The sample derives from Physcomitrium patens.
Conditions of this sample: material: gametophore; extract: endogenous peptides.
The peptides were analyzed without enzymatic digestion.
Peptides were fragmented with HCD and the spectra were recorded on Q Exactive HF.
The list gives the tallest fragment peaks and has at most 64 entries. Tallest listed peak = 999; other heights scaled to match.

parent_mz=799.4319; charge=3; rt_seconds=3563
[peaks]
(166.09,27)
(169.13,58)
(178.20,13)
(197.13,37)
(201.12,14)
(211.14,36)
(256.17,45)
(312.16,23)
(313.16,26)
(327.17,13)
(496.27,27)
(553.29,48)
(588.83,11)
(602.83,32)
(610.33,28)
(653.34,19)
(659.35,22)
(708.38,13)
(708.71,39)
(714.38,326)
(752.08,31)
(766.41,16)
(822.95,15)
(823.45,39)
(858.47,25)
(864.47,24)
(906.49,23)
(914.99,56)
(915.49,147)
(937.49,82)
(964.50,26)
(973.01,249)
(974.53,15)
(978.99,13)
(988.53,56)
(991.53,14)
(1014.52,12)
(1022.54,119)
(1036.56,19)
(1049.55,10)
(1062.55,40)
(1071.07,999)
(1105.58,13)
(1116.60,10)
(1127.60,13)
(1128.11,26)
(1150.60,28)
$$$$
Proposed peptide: AAIPVDNARPLQNVNGRPVTFF (99%)
Mods: none
Calculated monoisotopic mass: 2395.2761 Da
Precursor mass error: -0.9 ppm
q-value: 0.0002
Neutral mass: 2395.274 Da
Stretches of unproven order: R9-Q12, G16-R17, P18-T20
Peaks accounted for: y(1) 166.09; PV-CO internal 169.13; PV internal 197.13; VT internal 201.12; IP internal 211.14; b(3) 256.17; PVD internal 312.16; y(2) 313.16; y(5) 610.33; PVDNAR internal 653.34; y(19)+++ 714.38; y(20)+++ 752.08; y(14)++ 822.95; y(7) 823.45; y(15)++ 858.47; y(16)-H2O++ 906.49; y(16)++ 915.49; y(8) 937.49; y(17)-NH3++ 964.50; y(17)++ 973.01; b(10)-NH3 988.53; y(18)++ 1022.54; y(9) 1036.56; y(19)-NH3++ 1062.55; y(19)++ 1071.07; y(20)++ 1127.60; y(20)++ 13C 1128.11; y(10) 1150.60